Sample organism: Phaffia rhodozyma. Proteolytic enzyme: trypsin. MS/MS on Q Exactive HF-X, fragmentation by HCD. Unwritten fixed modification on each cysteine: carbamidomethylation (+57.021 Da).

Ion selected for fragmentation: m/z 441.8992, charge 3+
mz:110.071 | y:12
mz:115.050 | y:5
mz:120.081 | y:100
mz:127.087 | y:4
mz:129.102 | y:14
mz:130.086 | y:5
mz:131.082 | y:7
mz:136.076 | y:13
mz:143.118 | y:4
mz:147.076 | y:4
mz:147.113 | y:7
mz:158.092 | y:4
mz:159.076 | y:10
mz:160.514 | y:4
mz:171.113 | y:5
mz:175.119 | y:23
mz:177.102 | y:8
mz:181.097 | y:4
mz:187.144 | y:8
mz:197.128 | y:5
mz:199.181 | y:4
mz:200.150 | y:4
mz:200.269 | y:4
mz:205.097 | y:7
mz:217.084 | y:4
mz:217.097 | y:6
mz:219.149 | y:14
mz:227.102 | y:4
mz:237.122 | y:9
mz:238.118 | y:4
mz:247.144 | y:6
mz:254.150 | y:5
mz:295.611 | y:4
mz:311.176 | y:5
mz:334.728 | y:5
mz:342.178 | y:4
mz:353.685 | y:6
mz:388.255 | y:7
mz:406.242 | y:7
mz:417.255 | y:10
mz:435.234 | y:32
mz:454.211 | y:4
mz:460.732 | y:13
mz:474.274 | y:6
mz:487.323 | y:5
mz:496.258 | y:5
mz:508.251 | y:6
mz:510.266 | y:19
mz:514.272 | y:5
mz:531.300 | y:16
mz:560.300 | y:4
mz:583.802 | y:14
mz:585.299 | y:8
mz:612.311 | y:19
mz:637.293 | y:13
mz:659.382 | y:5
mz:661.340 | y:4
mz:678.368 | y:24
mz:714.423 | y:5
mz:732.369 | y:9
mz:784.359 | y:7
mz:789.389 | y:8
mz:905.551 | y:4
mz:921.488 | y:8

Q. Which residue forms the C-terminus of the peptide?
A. The residue is arginine (R).

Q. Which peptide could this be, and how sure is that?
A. FGPTGSVFNK[GG]R (very strong, 99%)

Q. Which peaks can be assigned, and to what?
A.
120.081: imm. F
158.092: y1-17
175.119: y1
177.102: a2
205.097: b2
417.255: y2
514.272: y3-17
531.300: y3
560.300: y9^2
661.340: y4-17
678.368: y4
921.488: y7

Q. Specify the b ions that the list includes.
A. b2.

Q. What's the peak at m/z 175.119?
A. The identity of the m/z 175.119 peak is y1: the last residue (R), charge 1+.

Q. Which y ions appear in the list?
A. y1, y2, y3, y4, y7 and y9.

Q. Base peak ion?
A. The identity of the m/z 120.081 peak is imm. F: the immonium ion of phenylalanine.